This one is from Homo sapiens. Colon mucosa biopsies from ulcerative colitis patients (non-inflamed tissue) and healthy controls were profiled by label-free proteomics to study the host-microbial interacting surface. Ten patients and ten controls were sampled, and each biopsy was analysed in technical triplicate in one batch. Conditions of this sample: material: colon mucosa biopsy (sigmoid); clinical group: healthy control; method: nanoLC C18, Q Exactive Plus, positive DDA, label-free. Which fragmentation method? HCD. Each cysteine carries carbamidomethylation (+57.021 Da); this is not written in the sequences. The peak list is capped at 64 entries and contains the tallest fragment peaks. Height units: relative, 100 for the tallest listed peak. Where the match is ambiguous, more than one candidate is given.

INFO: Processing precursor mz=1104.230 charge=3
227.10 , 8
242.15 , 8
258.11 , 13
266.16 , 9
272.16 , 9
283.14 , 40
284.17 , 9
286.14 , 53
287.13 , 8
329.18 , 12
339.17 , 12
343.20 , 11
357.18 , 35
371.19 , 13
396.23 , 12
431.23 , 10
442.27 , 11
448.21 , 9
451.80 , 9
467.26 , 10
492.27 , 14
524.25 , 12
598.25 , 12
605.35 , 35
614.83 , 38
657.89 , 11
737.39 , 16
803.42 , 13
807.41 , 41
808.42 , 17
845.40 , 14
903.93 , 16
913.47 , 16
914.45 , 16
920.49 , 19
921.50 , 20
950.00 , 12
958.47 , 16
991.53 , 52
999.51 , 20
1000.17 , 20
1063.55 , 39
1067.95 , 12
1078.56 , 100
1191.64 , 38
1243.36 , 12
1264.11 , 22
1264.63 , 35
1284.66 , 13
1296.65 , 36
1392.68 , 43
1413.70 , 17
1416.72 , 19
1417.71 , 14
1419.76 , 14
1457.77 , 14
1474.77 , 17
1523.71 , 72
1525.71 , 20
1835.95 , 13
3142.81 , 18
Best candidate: GKKVADALTNAVAHVDDMPNALSALSDLHAHK at M+1
Probability: 0.55
Other possibilities: GKKVADALTN[+0.9840]AVAHVDDMPNALSALSDLHAHK, 0.25; GKKVADALTNAVAHVDDMPN[+0.9840]ALSALSDLHAHK, 0.05
Protein's organism: Homo sapiens
Matched peaks for the first candidate: 242.15 int AVA; 258.11 int ADA; 266.16 y2-H2O; 272.16 int ALS; 283.14 int PNA; 284.17 y2; 286.14 int VAD; 287.13 int TNA; 329.18 int LTN; 343.20 int ALSA; 357.18 int VADA; 371.19 int ADAL; 492.27 y4; 605.35 y5; 737.39 y14^2; 807.41 y7; 920.49 y8; 921.50 y8+i; 958.47 y18-H2O^2; 991.53 y9; 1078.56 y10; 1191.64 y11; 1264.11 y24^2; 1413.70 y27^2